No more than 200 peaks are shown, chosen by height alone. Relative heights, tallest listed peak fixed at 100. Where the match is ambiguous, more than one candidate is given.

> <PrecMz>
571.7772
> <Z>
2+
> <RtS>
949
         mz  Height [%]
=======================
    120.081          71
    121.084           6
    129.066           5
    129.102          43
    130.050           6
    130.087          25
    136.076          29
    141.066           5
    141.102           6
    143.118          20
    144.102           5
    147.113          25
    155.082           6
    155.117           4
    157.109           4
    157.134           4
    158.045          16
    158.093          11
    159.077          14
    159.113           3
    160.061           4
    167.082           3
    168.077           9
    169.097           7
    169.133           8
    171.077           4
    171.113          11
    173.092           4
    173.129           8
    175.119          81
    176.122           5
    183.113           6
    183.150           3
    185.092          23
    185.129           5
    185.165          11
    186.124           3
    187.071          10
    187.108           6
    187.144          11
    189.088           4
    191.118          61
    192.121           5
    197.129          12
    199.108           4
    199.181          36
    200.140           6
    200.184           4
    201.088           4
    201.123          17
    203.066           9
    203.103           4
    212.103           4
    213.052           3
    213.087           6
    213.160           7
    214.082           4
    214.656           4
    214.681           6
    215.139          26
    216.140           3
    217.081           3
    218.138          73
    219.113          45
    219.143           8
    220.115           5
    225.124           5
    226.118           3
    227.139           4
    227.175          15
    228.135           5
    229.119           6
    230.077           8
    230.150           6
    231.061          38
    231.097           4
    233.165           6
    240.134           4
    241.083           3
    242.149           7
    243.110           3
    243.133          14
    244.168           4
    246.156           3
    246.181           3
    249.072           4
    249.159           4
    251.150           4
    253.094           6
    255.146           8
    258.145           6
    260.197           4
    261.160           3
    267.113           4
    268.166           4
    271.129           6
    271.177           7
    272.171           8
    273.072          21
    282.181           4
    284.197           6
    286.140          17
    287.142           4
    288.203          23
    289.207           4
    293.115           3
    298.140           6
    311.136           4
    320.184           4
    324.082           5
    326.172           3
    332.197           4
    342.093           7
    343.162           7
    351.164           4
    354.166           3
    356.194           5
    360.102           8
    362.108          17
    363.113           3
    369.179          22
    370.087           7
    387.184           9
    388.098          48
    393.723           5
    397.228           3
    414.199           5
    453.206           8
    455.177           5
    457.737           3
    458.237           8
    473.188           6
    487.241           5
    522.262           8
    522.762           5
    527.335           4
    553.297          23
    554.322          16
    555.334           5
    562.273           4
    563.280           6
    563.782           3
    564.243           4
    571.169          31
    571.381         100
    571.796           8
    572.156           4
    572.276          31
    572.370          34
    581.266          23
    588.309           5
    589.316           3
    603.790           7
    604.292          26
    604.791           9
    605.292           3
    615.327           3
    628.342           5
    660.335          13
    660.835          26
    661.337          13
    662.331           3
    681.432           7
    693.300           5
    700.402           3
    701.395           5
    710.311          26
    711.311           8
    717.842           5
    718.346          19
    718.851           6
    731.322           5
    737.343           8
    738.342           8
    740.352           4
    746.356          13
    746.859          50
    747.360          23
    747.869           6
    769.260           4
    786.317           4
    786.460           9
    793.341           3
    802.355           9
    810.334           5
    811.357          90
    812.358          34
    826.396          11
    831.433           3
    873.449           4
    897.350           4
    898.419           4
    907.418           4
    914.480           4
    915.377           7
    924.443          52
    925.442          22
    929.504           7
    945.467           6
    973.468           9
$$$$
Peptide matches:
- AFITEQYDR (confidence 99%)
Modified residues: none; Monoisotopic mass: 1141.5404 Da; Error: -0.5 ppm; Explained intensity: 26%; Bonds covered: 6 of 8; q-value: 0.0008; Stretches of unproven order: A1-F2, Y7-D8
Labelled peaks:
imm. F	120.081
imm. F 13C	121.084
imm. Y	136.076
y(1)-H2O+	157.109
y(1)-NH3+	158.093
y(1)+	175.119
y(1)+ 13C	176.122
a(2)+	191.118
a(2)+ 13C	192.121
b(2)+	219.113
b(2)+ 13C	220.115
b(3)+	332.197
y(3)+	453.206
y(4)-NH3+	564.243
y(4)+	581.266
y(5)+	710.311
y(5)+ 13C	711.311
y(6)-H2O+	793.341
y(6)+	811.357
y(6)+ 13C	812.358
y(7)-NH3+	907.418
y(7)+	924.443
y(7)+ 13C	925.442

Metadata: Protein digestion was performed with trypsin. Tandem mass spectra were obtained on Q Exactive HF by means of HCD fragmentation.